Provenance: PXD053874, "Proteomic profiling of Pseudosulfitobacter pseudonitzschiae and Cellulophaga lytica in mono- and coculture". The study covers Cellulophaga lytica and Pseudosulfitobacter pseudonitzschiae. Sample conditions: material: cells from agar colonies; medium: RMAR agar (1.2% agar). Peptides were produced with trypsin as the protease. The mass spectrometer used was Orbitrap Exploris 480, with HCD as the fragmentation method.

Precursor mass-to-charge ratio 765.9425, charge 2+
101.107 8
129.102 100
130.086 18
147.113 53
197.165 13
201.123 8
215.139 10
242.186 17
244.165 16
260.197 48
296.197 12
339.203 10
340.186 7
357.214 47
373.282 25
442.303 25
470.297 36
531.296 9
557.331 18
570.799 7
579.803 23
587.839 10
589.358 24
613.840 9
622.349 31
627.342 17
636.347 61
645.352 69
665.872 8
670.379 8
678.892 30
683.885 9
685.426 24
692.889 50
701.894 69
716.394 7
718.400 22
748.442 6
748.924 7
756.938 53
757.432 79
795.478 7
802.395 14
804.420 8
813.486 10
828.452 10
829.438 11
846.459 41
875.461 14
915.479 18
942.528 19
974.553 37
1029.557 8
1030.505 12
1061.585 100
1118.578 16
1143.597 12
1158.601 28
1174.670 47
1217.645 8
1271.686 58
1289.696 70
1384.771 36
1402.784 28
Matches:
- KLDISKQESELLK (confidence 0.99)
Chemical formula: C67H119N17O23 | Monoisotopic mass: 1529.8665 Da | Precursor mass error: +2.6 ppm | Backbone bonds with an ion: 12 of 12 | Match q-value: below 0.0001 | Protein: Chromosome segregation protein (Celly_2408, F0RHF9) | Location: 572-584 | Observed mass: 1529.870 Da | Residues the ladder does not order: none
Explained peaks: {"y1": 147.113, "y2": 260.197, "y3": 373.282, "y5": 589.358, "y6": 718.400, "y7": 846.459, "y8": 974.553, "y9": 1061.585, "y9(2+)": 531.296, "y10": 1174.670, "y10(2+)": 587.839, "y11": 1289.696, "y11(2+)": 645.352, "y12": 1402.784, "y12(2+)": 701.894, "b2": 242.186, "b3": 357.214, "b4": 470.297, "b5": 557.331, "b6": 685.426, "b7": 813.486, "b8": 942.528, "b9": 1029.557, "b10": 1158.601, "b10(2+)": 579.803, "b11": 1271.686, "b11(2+)": 636.347, "b12": 1384.771, "b12(2+)": 692.889, "y1-H2O": 129.102, "y1-NH3": 130.086, "y7-H2O": 828.452, "y7-NH3": 829.438, "b3-H2O": 339.203, "b3-NH3": 340.186, "b7-H2O": 795.478, "b10-H2O(2+)": 570.799, "b11-H2O(2+)": 627.342, "b12-H2O(2+)": 683.885, "a1": 101.107, "a4": 442.303, "prec-H2O(2+)": 756.938, "prec-NH3(2+)": 757.432, "internal IS": 201.123}